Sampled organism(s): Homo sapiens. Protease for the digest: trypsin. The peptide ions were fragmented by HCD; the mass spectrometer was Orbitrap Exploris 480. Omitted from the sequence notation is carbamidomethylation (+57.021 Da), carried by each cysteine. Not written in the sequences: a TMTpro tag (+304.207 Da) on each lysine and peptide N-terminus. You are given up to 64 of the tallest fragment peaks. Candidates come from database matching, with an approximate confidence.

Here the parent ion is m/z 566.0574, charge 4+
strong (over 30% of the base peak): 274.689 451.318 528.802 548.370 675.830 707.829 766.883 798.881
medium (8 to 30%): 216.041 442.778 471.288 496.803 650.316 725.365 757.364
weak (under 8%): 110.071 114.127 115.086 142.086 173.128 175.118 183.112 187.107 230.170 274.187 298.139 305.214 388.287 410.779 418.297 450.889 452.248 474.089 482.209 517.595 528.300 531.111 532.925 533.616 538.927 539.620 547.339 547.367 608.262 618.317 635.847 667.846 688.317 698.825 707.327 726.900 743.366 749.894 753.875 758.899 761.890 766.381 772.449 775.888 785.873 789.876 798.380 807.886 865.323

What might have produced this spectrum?
M[Oxidation]KGDY[Phospho]DVTVPK [99%]

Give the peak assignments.
* 451.32 = y_1
* 548.37 = y_2
* 274.69 = y_2^2
* 452.25 = b_1
* 442.78 = b_2^2
* 471.29 = b_3^2
* 528.80 = b_4^2
* 650.32 = b_5^2
* 707.83 = b_6^2
* 757.36 = b_7^2
* 807.89 = b_8^2
* 698.83 = b_6-18^2
* 798.88 = b_8-18^2
* 474.09 = int(DY[Phospho]D)
* 531.11 = int(GDY[Phospho]D)
* 216.04 = imm Y(ph)
* 305.21 = intact tag

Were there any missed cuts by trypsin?
1 found, after K2.

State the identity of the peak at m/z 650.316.
The identity of the m/z 650.316 peak is b_5^2: the first 5 residues (MKGDY), charge 2+.

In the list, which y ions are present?
y1 and y2.